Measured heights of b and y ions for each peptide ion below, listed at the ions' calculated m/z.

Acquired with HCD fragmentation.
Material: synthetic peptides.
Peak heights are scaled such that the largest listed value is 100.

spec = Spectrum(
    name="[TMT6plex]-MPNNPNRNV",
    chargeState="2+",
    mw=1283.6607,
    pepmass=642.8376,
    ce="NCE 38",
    peakList=[(232.1292, 3.0, "y2"), (361.2107, 86.0, "b1"), (388.2303, 3.0, "y3"), (458.2635, 2.0, "b2"), (462.7359, 4.0, "y8(2+)"), (527.2767, 22.0, "b7(2+)"), (572.3064, 14.0, "b3"), (584.2982, 10.0, "b8(2+)"), (599.3260, 17.0, "y5"), (686.3493, 44.0, "b4"), (713.3689, 9.0, "y6"), (827.4119, 6.0, "y7"), (897.4450, 6.0, "b6"), (924.4646, 100.0, "y8")]
)

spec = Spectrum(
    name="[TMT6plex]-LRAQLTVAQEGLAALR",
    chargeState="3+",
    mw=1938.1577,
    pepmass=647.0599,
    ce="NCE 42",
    peakList=[(175.1190, 100.0, "y1"), (250.1813, 14.0, "b2(2+)"), (285.6999, 7.0, "b3(2+)"), (288.2030, 9.0, "y2"), (343.2543, 15.0, "b1"), (349.7292, 25.0, "b4(2+)"), (359.2401, 20.0, "y3"), (406.2712, 22.0, "b5(2+)"), (430.2773, 34.0, "y4"), (456.7950, 68.0, "b6(2+)"), (499.3554, 4.0, "b2"), (506.3293, 55.0, "b7(2+)"), (541.8478, 56.0, "b8(2+)"), (543.3613, 12.0, "y5"), (570.3925, 16.0, "b3"), (600.3828, 89.0, "y6"), (605.8771, 36.0, "b9(2+)"), (670.3984, 23.0, "b10(2+)"), (698.4510, 10.0, "b4"), (698.9091, 58.0, "b11(2+)"), (729.4254, 53.0, "y7"), (755.4512, 15.0, "b12(2+)"), (790.9697, 7.0, "b13(2+)"), (811.5352, 4.0, "b5"), (857.4839, 30.0, "y8"), (912.5828, 12.0, "b6"), (928.5211, 55.0, "y9"), (1011.6512, 8.0, "b7"), (1027.5895, 15.0, "y10"), (1082.6884, 13.0, "b8"), (1128.6372, 10.0, "y11"), (1241.7212, 6.0, "y12"), (1396.8110, 5.0, "b11")]
)

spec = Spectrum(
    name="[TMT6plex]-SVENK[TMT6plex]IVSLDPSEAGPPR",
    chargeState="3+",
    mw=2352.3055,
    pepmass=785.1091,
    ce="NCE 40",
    peakList=[(175.1190, 6.0, "y1"), (272.1717, 2.0, "y2"), (317.2022, 17.0, "b1"), (369.2245, 7.0, "y3"), (416.2707, 9.0, "b2"), (426.2459, 8.0, "y4"), (497.2831, 26.0, "y5"), (508.8107, 25.0, "b5(2+)"), (545.3132, 12.0, "b3"), (565.3527, 18.0, "b6(2+)"), (614.8869, 12.0, "b7(2+)"), (626.3256, 3.0, "y6"), (658.4030, 9.0, "b8(2+)"), (659.3562, 6.0, "b4"), (713.3577, 2.0, "y7"), (714.9449, 2.0, "b9(2+)"), (772.4584, 25.0, "b10(2+)"), (810.4105, 100.0, "y8"), (864.5009, 2.0, "b12(2+)"), (925.4374, 2.0, "y9"), (1016.6141, 1.0, "b5"), (1125.5535, 4.0, "y11"), (1129.6981, 1.0, "b6"), (1224.6219, 3.0, "y12"), (1228.7666, 1.0, "b7"), (1337.7059, 1.0, "y13")]
)

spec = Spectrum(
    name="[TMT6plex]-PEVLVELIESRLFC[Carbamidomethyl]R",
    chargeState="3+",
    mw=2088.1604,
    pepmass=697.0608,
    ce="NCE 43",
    peakList=[(175.1190, 43.0, "y1"), (327.2230, 1.0, "b1"), (335.1496, 9.0, "y2"), (376.2052, 2.0, "y5(2+)"), (419.7213, 34.0, "y6(2+)"), (456.2656, 68.0, "b2"), (482.2180, 13.0, "y3"), (484.2426, 2.0, "y7(2+)"), (540.7845, 2.0, "y8(2+)"), (555.3340, 91.0, "b3"), (595.3021, 23.0, "y4"), (597.3266, 13.0, "y9(2+)"), (661.8479, 3.0, "y10(2+)"), (668.4180, 100.0, "b4"), (711.3821, 4.0, "y11(2+)"), (747.9401, 4.0, "b11(2+)"), (767.4865, 47.0, "b5"), (767.9241, 6.0, "y12(2+)"), (817.4584, 7.0, "y13(2+)"), (838.4352, 5.0, "y6"), (881.9797, 3.0, "y14(2+)"), (896.5291, 63.0, "b6"), (1009.6131, 14.0, "b7"), (1080.5619, 2.0, "y8"), (1122.6971, 2.0, "b8"), (1193.6460, 2.0, "y9"), (1251.7397, 2.0, "b9"), (1322.6885, 3.0, "y10"), (1421.7570, 3.0, "y11")]
)

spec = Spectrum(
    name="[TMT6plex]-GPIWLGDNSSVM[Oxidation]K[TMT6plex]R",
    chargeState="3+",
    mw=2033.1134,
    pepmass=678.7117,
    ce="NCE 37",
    peakList=[(175.1190, 76.2, "y1"), (266.6920, 25.4, "y2(2+)"), (287.1917, 92.0, "b1"), (340.2097, 4.8, "y3(2+)"), (384.2444, 9.5, "b2"), (433.2600, 3.2, "y5(2+)"), (476.7760, 3.2, "y6(2+)"), (497.3285, 100.0, "b3"), (532.3768, 6.3, "y2"), (533.7975, 46.0, "y7(2+)"), (591.3109, 1.6, "y8(2+)"), (619.8217, 6.3, "y9(2+)"), (676.3637, 3.2, "y10(2+)"), (683.4078, 87.3, "b4"), (769.4034, 4.8, "y11(2+)"), (796.4919, 28.6, "b5"), (853.5134, 9.5, "b6"), (874.4717, 1.6, "y13(2+)"), (930.5081, 4.8, "b13(2+)"), (952.5447, 1.6, "y6"), (968.5403, 44.4, "b7"), (1082.5833, 4.8, "b8"), (1169.6152, 3.2, "b9"), (1238.6361, 3.2, "y9"), (1256.6472, 3.2, "b10")]
)

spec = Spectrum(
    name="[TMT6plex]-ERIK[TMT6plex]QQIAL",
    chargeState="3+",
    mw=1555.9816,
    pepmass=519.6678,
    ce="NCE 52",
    peakList=[(132.1019, 84.3, "y1"), (203.1390, 25.5, "y2"), (258.1606, 52.9, "b2(2+)"), (359.2128, 84.3, "b1"), (465.3027, 21.6, "y6(2+)"), (493.3316, 70.6, "b4(2+)"), (515.3139, 39.2, "b2"), (557.3608, 56.9, "b5(2+)"), (628.3979, 100.0, "b3"), (929.5981, 9.8, "y6"), (1241.7731, 9.8, "b6")]
)

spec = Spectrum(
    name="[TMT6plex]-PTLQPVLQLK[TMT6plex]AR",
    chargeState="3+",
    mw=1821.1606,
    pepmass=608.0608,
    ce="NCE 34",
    peakList=[(175.1190, 50.0, "y1"), (246.1561, 9.0, "y2"), (302.2106, 2.0, "y3(2+)"), (358.7527, 8.0, "y4(2+)"), (422.7820, 6.0, "y5(2+)"), (428.2707, 26.0, "b2"), (479.3240, 17.0, "y6(2+)"), (541.3547, 41.0, "b3"), (577.3846, 64.0, "y8(2+)"), (603.4139, 13.0, "y3"), (641.4139, 24.0, "y9(2+)"), (669.4133, 100.0, "b4"), (697.9559, 11.0, "y10(2+)"), (716.4980, 10.0, "y4"), (748.4797, 12.0, "y11(2+)"), (789.0132, 14.0, "b10(2+)"), (824.5317, 24.0, "b11(2+)"), (844.5566, 11.0, "y5"), (865.5345, 15.0, "b6"), (957.6407, 18.0, "y6"), (978.6185, 5.0, "b7"), (1056.7091, 3.0, "y7"), (1106.6771, 4.0, "b8"), (1153.7618, 34.0, "y8"), (1281.8204, 7.0, "y9")]
)

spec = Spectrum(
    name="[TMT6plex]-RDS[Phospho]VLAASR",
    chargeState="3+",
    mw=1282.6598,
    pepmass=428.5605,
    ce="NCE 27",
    peakList=[(175.1190, 17.0, "y1"), (193.6393, 4.0, "b1(2+)"), (202.6162, 2.0, "y4(2+)"), (251.1528, 94.0, "b2(2+)"), (259.1583, 5.0, "y5(2+)"), (262.1510, 5.0, "y2"), (333.1881, 27.0, "y3"), (334.6519, 47.0, "b3(2+)"), (404.2252, 100.0, "y4"), (440.7282, 29.0, "b5(2+)"), (476.2467, 17.0, "b6(2+)"), (501.2982, 4.0, "b2"), (511.7653, 8.0, "b7(2+)"), (517.3093, 60.0, "y5"), (555.2813, 3.0, "b8(2+)"), (616.3777, 40.0, "y6"), (783.3760, 3.0, "y7")]
)

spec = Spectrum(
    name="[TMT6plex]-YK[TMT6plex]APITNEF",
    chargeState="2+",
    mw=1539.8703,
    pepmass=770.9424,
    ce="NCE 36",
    peakList=[(166.0863, 7.0, "y1"), (295.1288, 3.0, "y2"), (393.2336, 16.0, "b1"), (409.1718, 2.0, "y3"), (459.7943, 28.0, "b4(2+)"), (510.2195, 2.0, "y4"), (516.3363, 100.0, "b5(2+)"), (566.8602, 65.0, "b6(2+)"), (623.8817, 92.0, "b7(2+)"), (688.4030, 58.0, "b8(2+)"), (720.3563, 8.0, "y6"), (750.4915, 36.0, "b2"), (791.3934, 3.0, "y7"), (821.5286, 36.0, "b3"), (918.5813, 6.0, "b4"), (1031.6654, 15.0, "b5"), (1132.7130, 6.0, "b6"), (1148.6512, 6.0, "y8"), (1246.7560, 5.0, "b7")]
)

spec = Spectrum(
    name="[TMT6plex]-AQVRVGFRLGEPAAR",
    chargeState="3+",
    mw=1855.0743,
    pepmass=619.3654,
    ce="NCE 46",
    peakList=[(175.1190, 100.0, "y1"), (246.1561, 7.0, "y2"), (301.2073, 25.0, "b1"), (317.1932, 3.0, "y3"), (342.7213, 7.0, "b4(2+)"), (414.2459, 72.0, "y4"), (420.7663, 4.0, "b6(2+)"), (429.2659, 39.0, "b2"), (494.3005, 3.0, "b7(2+)"), (528.3343, 17.0, "b3"), (543.2885, 3.0, "y5"), (572.3511, 3.0, "b8(2+)"), (586.8304, 3.0, "y11(2+)"), (600.3100, 16.0, "y6"), (713.3940, 35.0, "y7"), (714.4152, 12.0, "y13(2+)"), (721.9251, 4.0, "b11(2+)"), (770.4515, 3.0, "b12(2+)"), (805.9700, 4.0, "b13(2+)"), (841.4886, 10.0, "b14(2+)")]
)

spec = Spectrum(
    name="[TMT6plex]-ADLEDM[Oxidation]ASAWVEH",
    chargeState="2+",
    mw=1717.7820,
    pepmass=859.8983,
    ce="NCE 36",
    peakList=[(156.0768, 100.0, "y1"), (285.1194, 23.0, "y2"), (301.2073, 11.0, "b1"), (384.1878, 11.0, "y3"), (416.2343, 27.0, "b2"), (529.3184, 12.0, "b3"), (570.2671, 4.0, "y4"), (641.3042, 1.0, "y5"), (658.3609, 18.0, "b4"), (773.3879, 42.0, "b5"), (920.4233, 6.0, "b6"), (991.4604, 4.0, "b7"), (1078.4924, 6.0, "b8"), (1149.5295, 10.0, "b9"), (1335.6089, 1.0, "b10")]
)